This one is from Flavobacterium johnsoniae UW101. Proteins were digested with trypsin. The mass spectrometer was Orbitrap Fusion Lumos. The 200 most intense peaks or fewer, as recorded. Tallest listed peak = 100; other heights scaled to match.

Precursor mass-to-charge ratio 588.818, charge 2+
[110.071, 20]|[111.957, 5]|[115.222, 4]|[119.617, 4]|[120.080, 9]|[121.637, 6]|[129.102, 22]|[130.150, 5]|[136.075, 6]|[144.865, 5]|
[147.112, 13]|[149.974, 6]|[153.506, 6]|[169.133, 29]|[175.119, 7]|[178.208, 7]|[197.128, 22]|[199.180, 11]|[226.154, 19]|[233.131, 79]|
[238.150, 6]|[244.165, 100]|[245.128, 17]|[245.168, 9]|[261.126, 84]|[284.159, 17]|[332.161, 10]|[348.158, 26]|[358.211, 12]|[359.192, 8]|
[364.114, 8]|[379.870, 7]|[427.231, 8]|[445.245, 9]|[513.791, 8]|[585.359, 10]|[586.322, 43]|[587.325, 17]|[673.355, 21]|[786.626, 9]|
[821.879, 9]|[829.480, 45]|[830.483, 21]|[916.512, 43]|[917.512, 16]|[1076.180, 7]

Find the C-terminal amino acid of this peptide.
K = lysine.

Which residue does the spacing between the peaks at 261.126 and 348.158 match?
For a gap of 87.032, the match is serine (S), with residue mass 87.032.

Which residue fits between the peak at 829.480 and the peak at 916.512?
The spacing comes out at 87.032. That corresponds to serine (S), residue mass 87.032.

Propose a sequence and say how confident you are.
M[Oxidation]LSPFLLDPK
Conf.: confident, 99%
Other contenders: none close

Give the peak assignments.
imm F 120.080
y1-H2O+ 129.102
y1+ 147.112
b2-CH4SO+ 197.128
y2-H2O+ 226.154
a2+ 233.131
y2+ 244.165
internal-PF 245.128
y2+ isotope 245.168
b2+ 261.126
b3-CH4SO+ 284.159
internal-SPF 332.161
b3+ 348.158
internal-PFL 358.211
y3+ 359.192
internal-LSPF 445.245
y5+ 585.359
internal-PFLLD 586.322
internal-PFLLD isotope 587.325
y7+ 829.480
y7+ isotope 830.483
y8+ 916.512
y8+ isotope 917.512

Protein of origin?
Major facilitator superfamily MFS_1 (Fjoh_2121, A5FI16), residues 246 to 255.

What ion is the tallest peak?
Ion: y2+. m/z: 244.165. Corresponds to the last 2 residues (PK), charge 1+.

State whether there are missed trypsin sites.
None were missed.

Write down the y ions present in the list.
y1, y2, y3, y5, y7 and y8.